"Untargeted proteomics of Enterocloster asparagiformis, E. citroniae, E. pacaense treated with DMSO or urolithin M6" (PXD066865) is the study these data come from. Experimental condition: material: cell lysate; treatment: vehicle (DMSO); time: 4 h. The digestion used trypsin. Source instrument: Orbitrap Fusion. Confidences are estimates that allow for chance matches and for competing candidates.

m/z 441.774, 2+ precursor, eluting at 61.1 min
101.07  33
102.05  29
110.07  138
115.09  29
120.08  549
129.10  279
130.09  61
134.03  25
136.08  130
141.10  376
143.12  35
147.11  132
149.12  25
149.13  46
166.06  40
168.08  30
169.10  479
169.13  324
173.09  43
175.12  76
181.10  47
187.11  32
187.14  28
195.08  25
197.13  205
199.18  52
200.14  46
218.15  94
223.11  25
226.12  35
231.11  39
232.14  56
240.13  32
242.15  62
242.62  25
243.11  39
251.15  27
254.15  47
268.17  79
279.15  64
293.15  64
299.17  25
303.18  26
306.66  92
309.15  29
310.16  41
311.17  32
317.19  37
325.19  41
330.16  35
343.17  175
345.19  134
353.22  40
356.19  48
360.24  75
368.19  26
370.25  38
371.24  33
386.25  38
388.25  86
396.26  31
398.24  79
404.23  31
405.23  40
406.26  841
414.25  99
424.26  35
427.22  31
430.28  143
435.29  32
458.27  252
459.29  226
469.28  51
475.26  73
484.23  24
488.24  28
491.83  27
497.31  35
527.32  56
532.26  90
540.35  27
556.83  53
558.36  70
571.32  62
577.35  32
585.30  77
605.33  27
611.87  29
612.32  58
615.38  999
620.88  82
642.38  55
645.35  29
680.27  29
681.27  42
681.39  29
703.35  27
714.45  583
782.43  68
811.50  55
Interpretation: APVGVAGLAK 0.99
Modified residues: none
Molecular formula: C40H71N11O11
Monoisotopic mass: 881.5335 Da
Intensity explained: 54%
Bonds covered: 8 of 9
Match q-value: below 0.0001
Observed mass: 881.533 Da
Stretches of unproven order: G7-L8
Interpreted peaks: 147.11 = y1, 218.15 = y2, 388.25 = y4, 459.29 = y5, 558.36 = y6, 615.38 = y7, 714.45 = y8, 811.50 = y9, 406.26 = y9^2, 169.10 = b2, 268.17 = b3, 325.19 = b4, 424.26 = b5, 129.10 = y1-H2O, 130.09 = y1-NH3, 200.14 = y2-H2O, 370.25 = y4-H2O, 141.10 = a2, 396.26 = a5, 169.13 = int. PV-CO, 197.13 = int. PV, 242.15 = int. AGL, 254.15 = int. PVG, 353.22 = int. PVGV